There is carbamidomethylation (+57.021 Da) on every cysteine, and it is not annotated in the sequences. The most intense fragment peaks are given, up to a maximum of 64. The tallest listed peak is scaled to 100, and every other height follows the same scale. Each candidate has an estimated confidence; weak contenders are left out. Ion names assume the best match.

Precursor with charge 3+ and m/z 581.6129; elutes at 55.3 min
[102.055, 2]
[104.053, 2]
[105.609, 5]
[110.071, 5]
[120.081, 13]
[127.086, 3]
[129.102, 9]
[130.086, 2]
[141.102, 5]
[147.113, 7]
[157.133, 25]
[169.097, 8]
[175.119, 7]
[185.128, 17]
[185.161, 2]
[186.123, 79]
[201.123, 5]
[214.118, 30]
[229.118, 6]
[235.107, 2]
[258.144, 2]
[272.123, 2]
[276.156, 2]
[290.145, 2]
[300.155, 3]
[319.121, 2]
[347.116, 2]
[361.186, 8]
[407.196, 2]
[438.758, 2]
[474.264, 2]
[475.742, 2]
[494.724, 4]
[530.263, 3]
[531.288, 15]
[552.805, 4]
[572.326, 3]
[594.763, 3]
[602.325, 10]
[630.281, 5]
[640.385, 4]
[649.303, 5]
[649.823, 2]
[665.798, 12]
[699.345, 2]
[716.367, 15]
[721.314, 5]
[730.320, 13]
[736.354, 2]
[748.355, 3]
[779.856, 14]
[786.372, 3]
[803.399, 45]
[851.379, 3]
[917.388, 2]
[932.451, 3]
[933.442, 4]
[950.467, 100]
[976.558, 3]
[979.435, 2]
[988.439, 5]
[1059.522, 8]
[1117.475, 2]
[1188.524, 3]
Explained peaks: {"157.133": "a2", "185.128": "b2", "779.856": "y14^2", "730.320": "y13^2", "665.798": "y12^2", "129.102": "y1-18", "147.113": "y1", "721.314": "y13-18^2", "988.439": "y8", "110.071": "imm H", "630.281": "y11^2", "494.724": "y8^2", "300.155": "internal-VEA", "594.763": "y10^2", "1188.524": "y10", "851.379": "y7", "1117.475": "y9", "407.196": "y3", "276.156": "y2", "102.055": "imm E", "130.086": "y1-17", "104.053": "imm M", "258.144": "y2-18", "736.354": "y6", "272.123": "internal-EAA"}
Sequence: ALVEAAAEHDESLMEK
Match confidence: 99%
Elemental formula: C73H119N19O28S | Precursor mass error: -1.4 ppm | Intensity explained: 26% | Backbone bonds with an ion: 12 of 15
Looks chimeric with: NVFSNAGALDR, 2+, precursor 582.29. Ions: y1 175.119, b2 214.118, y2 290.145, b3 361.186, y4 474.264, y5 531.288, y6 602.325, y7 716.367, y8 803.399, y9 950.467

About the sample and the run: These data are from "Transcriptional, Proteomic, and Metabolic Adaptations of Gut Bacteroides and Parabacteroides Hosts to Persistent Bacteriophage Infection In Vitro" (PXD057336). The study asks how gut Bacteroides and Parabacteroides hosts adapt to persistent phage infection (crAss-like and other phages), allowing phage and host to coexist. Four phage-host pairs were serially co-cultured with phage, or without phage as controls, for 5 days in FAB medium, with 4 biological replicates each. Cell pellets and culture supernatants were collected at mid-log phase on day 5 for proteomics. Proteins were proteolysed with trypsin. Precursors were fragmented using HCD; instrument: Orbitrap Exploris 480.